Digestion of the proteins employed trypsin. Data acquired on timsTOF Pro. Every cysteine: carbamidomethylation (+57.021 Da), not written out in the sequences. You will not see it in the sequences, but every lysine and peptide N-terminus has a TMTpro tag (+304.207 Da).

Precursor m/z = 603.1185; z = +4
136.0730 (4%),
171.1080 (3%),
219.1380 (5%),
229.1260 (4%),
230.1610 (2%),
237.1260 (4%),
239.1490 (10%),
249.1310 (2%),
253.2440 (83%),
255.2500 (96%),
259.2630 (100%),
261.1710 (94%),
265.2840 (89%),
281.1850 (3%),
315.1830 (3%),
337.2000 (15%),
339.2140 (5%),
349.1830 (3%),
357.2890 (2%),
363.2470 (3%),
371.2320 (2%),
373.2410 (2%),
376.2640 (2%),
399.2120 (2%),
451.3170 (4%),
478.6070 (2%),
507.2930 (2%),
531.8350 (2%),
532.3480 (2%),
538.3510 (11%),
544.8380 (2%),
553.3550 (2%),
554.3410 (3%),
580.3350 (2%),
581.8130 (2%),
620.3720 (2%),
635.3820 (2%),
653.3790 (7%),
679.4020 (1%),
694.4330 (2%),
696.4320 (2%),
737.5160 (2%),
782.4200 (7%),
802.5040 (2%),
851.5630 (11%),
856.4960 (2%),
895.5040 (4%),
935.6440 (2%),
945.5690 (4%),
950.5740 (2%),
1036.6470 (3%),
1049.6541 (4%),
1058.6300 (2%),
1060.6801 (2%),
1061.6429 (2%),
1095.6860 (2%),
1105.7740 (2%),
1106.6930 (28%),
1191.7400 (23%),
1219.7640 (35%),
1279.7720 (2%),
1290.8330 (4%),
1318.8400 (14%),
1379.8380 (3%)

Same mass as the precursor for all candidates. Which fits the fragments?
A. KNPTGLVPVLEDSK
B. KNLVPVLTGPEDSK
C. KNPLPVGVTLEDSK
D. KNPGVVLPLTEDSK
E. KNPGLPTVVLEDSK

A - KNPTGLVPVLEDSK. b and y ions matched: 10 for A, 6 for B, 7 for C, 6 for D and 7 for E.

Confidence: very high
Fragment annotation: 451.3170 y_1, 538.3510 y_2, 544.8380 b_5-H2O^2, 653.3790 y_3, 737.5160 b_1, 782.4200 y_4, 851.5630 b_2, 895.5040 y_5, 1049.6541 b_4, 1219.7640 b_6, 1290.8330 a_7, 1318.8400 b_7